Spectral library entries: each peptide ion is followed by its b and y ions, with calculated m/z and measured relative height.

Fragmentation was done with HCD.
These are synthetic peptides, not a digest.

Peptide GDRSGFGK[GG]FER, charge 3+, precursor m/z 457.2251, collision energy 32
173.056 1 b2
175.119 22 y1
226.119 4 y3++
304.162 22 y2
329.157 4 b3
347.188 14 y4++
375.698 3 y5++
416.189 4 b4
451.230 100 y3
460.223 2 b8++
473.210 18 b5
599.310 2 y9++
620.279 23 b6
656.823 11 y10++
677.300 23 b7
693.368 19 y4
750.389 14 y5
897.458 1 y6
919.438 2 b8

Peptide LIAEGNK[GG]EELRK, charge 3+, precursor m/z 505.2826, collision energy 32
147.113 3 y1
227.175 17 b2
298.213 2 b3
303.214 7 y2
416.298 8 y3
458.764 5 y6++
515.786 9 y7++
544.296 41 y8++
545.341 7 y4
608.818 17 y9++
644.336 100 y10++
674.383 11 y5
700.878 13 y11++
916.521 4 y6
1030.564 1 y7
1087.585 7 y8
1216.628 1 y9

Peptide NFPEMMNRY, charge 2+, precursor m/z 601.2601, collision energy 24
182.081 2 y1
262.119 19 b2
359.171 2 b3
452.225 2 y3
470.704 100 y7++
510.723 1 b8++
544.239 7 y8++
583.266 4 y4
714.306 6 y5
843.349 4 y6
940.402 69 y7

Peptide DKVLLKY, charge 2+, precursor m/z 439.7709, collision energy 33
182.081 85 y1
244.129 50 b2
310.176 100 y2
343.198 46 b3
349.234 2 b6++
382.257 15 y6++
423.260 29 y3
456.282 39 b4
536.344 32 y4
569.366 25 b5
635.413 35 y5
697.461 5 b6

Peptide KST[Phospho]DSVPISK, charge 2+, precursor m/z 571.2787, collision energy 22
147.113 18 y1
216.134 24 b2
234.145 47 y2
397.148 33 b3
398.168 5 b7++
444.282 100 y4
512.175 28 b4
543.350 10 y5
599.207 6 b5
630.382 33 y6
698.276 64 b6
745.409 53 y7
908.412 37 b8
926.423 7 y8
995.445 15 b9
1013.455 28 y9

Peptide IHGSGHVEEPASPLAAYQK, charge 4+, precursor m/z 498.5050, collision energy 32
147.113 7 y1
251.150 31 b2
275.171 12 y2
290.658 2 y5++
295.146 5 b6++
308.172 2 b3
344.680 5 b7++
348.502 1 b10+++
395.727 44 y7++
401.191 2 b12+++
409.201 16 b8++
433.542 2 b13+++
438.235 26 y3
439.243 7 y8++
452.225 2 b5
473.723 83 b9++
509.272 36 y4
522.249 41 b10++
557.767 47 b11++
580.309 100 y5
589.284 11 b6
601.283 50 b12++
649.810 5 b13++
688.353 10 b7
693.393 32 y6
706.352 2 b14++
790.446 25 y7
817.395 10 b8
877.478 3 y8
946.438 37 b9
1114.528 2 b11
1201.560 1 b12

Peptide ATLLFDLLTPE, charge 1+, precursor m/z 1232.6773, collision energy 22
245.113 4 y2
346.161 3 y3
399.260 6 b4
546.329 4 b5
661.356 13 b6
774.440 34 b7
887.524 46 b8
988.571 100 b9
1085.624 3 b10

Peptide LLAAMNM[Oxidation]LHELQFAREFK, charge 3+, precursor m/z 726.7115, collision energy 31
147.113 5 y1
227.175 46 b2
294.181 4 y2
298.213 16 b3
369.250 2 b4
423.224 1 y3
579.325 5 y4
650.362 6 y5
652.841 4 y10++
709.383 6 y11++
782.901 5 y12++
797.430 10 y6
839.922 18 y13++
874.453 5 b8
905.442 25 y14++
925.489 9 y7
940.961 32 y15++
976.479 100 y16++
1033.021 13 y17++
1038.573 10 y8
1167.616 13 y9
1304.675 12 y10
1417.759 2 y11

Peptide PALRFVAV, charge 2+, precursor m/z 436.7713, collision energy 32
118.086 36 y1
169.097 21 b2
189.123 27 y2
219.645 12 b4++
282.181 2 b3
293.179 35 b5++
342.713 30 b6++
378.232 13 b7++
438.282 19 b4
585.351 34 b5
591.361 11 y5
684.419 41 b6
704.445 56 y6
755.456 35 b7
775.482 100 y7

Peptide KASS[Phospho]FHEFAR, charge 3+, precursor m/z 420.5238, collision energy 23
175.119 13 y1
200.139 5 b2
246.156 8 y2
330.167 29 y5++
369.652 24 b6++
393.224 45 y3
403.701 51 y6++
434.173 11 b7++
507.708 10 b8++
522.267 95 y4
530.716 23 y8++
566.235 100 y9++
659.326 8 y5
806.394 16 y6